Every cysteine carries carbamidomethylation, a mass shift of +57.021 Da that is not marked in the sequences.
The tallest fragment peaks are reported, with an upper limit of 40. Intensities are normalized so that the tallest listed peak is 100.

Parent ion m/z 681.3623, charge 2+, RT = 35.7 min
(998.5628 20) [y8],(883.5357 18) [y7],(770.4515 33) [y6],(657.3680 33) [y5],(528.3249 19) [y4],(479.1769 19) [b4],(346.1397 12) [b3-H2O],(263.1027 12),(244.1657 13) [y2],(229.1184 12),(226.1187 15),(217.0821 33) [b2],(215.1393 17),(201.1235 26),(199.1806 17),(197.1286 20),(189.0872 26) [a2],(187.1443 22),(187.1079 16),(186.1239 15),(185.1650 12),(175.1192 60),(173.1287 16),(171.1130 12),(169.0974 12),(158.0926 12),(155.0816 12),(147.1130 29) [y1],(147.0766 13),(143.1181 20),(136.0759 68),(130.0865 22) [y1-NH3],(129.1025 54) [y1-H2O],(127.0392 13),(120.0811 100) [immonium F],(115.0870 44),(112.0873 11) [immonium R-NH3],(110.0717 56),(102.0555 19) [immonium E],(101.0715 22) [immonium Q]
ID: DTFN(deam)LLEQRPK (99%)
Modified residues: deamidation on N4 | Formula: C60H96N16O20 | Calculated monoisotopic mass: 1360.6987 Da | Precursor mass error: +8.3 ppm | Explained intensity: 48% | Bonds covered: 8 of 10 | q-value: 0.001 | Measured neutral mass: 1360.710 Da

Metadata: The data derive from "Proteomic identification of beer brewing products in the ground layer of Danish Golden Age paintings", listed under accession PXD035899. Experimental condition: material: painting ground layer (canvas). The proteins had been digested by trypsin. Instrument: Q Exactive HF, HCD.